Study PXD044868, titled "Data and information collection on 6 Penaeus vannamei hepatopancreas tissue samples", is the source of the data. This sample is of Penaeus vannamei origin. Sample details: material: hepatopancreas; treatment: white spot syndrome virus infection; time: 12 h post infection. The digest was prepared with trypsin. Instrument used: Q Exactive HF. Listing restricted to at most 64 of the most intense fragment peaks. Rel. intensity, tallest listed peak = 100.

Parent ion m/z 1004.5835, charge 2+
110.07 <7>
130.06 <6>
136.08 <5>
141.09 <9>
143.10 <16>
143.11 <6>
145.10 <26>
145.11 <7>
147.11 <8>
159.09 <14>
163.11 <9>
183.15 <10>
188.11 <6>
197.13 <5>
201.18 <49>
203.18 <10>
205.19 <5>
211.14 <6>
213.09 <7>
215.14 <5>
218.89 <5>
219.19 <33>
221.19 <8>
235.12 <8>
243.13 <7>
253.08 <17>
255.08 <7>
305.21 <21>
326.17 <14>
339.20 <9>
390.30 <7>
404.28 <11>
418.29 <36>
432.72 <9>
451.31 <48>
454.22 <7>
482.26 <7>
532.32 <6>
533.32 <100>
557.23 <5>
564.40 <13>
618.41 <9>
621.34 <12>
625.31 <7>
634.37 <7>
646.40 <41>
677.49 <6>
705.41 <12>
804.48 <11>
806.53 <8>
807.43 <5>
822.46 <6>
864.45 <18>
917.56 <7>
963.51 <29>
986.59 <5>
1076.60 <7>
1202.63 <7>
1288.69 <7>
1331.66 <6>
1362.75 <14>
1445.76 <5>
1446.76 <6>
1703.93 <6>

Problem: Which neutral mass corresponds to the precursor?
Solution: Mass (neutral) 2007.152 Da, computed as (m/z − 1.00728) × 2.

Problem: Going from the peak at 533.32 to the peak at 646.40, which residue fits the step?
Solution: Peak-to-peak difference 113.08; matches leucine or isoleucine (L/I), residue mass 113.08.

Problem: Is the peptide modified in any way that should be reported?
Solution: Yes, it is modified: an iTRAQ 8-plex tag on the N-terminus and an iTRAQ 8-plex tag on K12.

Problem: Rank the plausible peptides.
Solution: [iTRAQ8plex]-LDLPSWADELIK[iTRAQ8plex], 99%

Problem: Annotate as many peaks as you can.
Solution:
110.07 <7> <none>
130.06 <6> <none>
136.08 <5> <none>
141.09 <9> <none>
143.10 <16> <none>
143.11 <6> <none>
145.10 <26> <none>
145.11 <7> <none>
147.11 <8> <none>
159.09 <14> <Imm-W>
163.11 <9> <none>
183.15 <10> <none>
188.11 <6> <none>
197.13 <5> <none>
201.18 <49> <none>
203.18 <10> <none>
205.19 <5> <none>
211.14 <6> <none>
213.09 <7> <none>
215.14 <5> <none>
218.89 <5> <none>
219.19 <33> <none>
221.19 <8> <none>
235.12 <8> <none>
243.13 <7> <none>
253.08 <17> <none>
255.08 <7> <none>
305.21 <21> <intact tag>
326.17 <14> <internal-DLP>
339.20 <9> <none>
390.30 <7> <a1>
404.28 <11> <none>
418.29 <36> <b1>
432.72 <9> <none>
451.31 <48> <y1>
454.22 <7> <none>
482.26 <7> <none>
532.32 <6> <none>
533.32 <100> <b2>
557.23 <5> <internal-PSWAD>
564.40 <13> <y2>
618.41 <9> <a3>
621.34 <12> <none>
625.31 <7> <none>
634.37 <7> <none>
646.40 <41> <b3>
677.49 <6> <y3>
705.41 <12> <none>
804.48 <11> <none>
806.53 <8> <y4>
807.43 <5> <none>
822.46 <6> <none>
864.45 <18> <none>
917.56 <7> <none>
963.51 <29> <none>
986.59 <5> <none>
1076.60 <7> <none>
1202.63 <7> <b8>
1288.69 <7> <none>
1331.66 <6> <b9>
1362.75 <14> <y9>
1445.76 <5> <none>
1446.76 <6> <none>
1703.93 <6> <none>

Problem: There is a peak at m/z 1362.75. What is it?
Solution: m/z 1362.75 is identified as y9, representing the last 9 residues (PSWADELIK), charge 1+.

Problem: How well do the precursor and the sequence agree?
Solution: Against the calculated m/z of 1004.5824, the error is +1.1 ppm.

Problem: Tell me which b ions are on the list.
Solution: b1, b2, b3, b8 and b9.